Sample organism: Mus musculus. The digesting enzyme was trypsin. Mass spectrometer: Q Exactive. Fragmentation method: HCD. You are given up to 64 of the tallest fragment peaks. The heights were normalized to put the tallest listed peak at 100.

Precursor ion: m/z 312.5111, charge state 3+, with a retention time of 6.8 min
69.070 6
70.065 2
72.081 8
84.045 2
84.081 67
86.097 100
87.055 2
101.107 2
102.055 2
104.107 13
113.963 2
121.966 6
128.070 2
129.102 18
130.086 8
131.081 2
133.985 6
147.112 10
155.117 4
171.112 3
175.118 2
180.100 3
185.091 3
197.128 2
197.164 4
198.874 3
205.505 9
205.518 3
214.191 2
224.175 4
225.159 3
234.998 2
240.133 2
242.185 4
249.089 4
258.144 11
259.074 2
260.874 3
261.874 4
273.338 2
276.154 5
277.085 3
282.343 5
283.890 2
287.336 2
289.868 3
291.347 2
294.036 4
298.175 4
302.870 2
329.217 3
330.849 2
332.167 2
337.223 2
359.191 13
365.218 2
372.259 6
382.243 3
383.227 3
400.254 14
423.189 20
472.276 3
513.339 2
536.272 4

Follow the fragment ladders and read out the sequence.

The precursor sits at m/z 312.5111 with charge 3+, so the neutral mass is 934.511 Da.

y ladder from the C-terminus, baseline water + proton = 19.018:
y1 147.112: +128.094 = K
y2 276.154: +129.042 = E
y3 423.189: +147.035 = M(+15.99)
y4 536.272: +113.083 = L/I
Between the last y ion and the whole peptide (MH+): 399.25 = an unresolved gap

b ions: N-terminus first, starting mass one proton (1.007):
b2 242.185: +241.178 = maybe K + L/I; order not shown
b3 329.217: +87.032 = S
b4 400.254: +71.037 = A
b5 513.339: +113.085 = L/I
Delta (MH+ - H2O - last b): 404.17 = an unresolved gap

That gives [gap 241.178]SALM[+15.9949]EK; these steps do not settle the rest. Any L could be I.

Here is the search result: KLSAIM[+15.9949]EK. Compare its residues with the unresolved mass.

241.178 Da is KL, whose residues add up to 241.179.
Calculated mass 934.516 Da; observed 934.511 Da.

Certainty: 0.99
Assigned peaks: 147.11 y1 | 276.15 y2 | 423.19 y3 | 536.27 y4 | 242.19 b2 | 329.22 b3 | 400.25 b4 | 513.34 b5 | 129.10 y1-H2O | 130.09 y1-NH3 | 258.14 y2-H2O | 359.19 y3-CH4SO | 472.28 y4-CH4SO | 224.18 b2-H2O | 225.16 b2-NH3 | 382.24 b4-H2O | 383.23 b4-NH3 | 101.11 a1 | 214.19 a2 | 372.26 a4 | 249.09 internal M[+15.9949]E-CO | 259.07 internal M[+15.9949]E-H2O | 277.09 internal M[+15.9949]E | 84.05 imm E-H2O | 84.08 imm K-NH3 | 86.10 imm L/I | 102.06 imm E